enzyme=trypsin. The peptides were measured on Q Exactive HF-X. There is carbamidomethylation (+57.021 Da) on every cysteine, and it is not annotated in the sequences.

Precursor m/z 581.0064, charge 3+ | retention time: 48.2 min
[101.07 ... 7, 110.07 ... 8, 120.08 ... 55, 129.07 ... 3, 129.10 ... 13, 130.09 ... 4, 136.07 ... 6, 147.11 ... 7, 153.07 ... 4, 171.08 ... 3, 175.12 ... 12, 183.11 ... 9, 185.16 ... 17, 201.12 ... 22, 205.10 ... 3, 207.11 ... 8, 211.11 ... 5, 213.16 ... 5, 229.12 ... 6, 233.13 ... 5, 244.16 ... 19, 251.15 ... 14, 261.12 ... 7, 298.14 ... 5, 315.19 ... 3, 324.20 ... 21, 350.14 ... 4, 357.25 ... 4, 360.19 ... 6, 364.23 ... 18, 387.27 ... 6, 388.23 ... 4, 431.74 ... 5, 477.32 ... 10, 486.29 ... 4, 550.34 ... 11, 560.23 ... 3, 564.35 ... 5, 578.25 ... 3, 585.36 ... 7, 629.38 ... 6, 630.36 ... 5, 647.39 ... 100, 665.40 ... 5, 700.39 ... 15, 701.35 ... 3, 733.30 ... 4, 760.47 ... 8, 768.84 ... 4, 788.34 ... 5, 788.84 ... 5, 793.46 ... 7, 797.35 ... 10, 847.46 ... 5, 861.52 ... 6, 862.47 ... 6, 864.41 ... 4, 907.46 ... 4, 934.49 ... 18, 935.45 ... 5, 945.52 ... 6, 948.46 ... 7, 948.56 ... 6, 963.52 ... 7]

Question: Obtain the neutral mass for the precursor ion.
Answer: The neutral mass is 1739.997 Da, from (m/z − 1.00728) × 3.

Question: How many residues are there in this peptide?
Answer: A total of 15 residues.

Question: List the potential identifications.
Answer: IHLISTQSTIPYVLR
How sure: near certain, 99%

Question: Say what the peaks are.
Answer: 101.07 is immonium Q; 110.07 is immonium H; 136.07 is immonium Y; 175.12 is y1; 183.11 is internal-IS-H2O; 185.16 is internal-VL-CO; 201.12 is internal-IS; 213.16 is internal-VL; 233.13 is internal-PY-CO; 251.15 is b2; 261.12 is internal-PY; 324.20 is y5²⁺; 360.19 is internal-PYV; 364.23 is b3; 387.27 is y3; 388.23 is b7-H2O²⁺; 431.74 is b8-H2O²⁺; 477.32 is b4; 550.34 is y4; 564.35 is b5; 630.36 is y5-NH3; 647.39 is y5; 665.40 is b6; 760.47 is y6; 793.46 is b7; 861.52 is y7; 862.47 is b8-H2O; 948.56 is y8; 963.52 is b9-H2O
Likely interfering peptide: EVSFDVELPK/2 at m/z 581.80, with 147.11 is y1; 229.12 is b2; 244.16 is y2; 357.25 is y3; 486.29 is y4; 578.25 is b5; 585.36 is y5; 700.39 is y6; 847.46 is y7; 934.49 is y8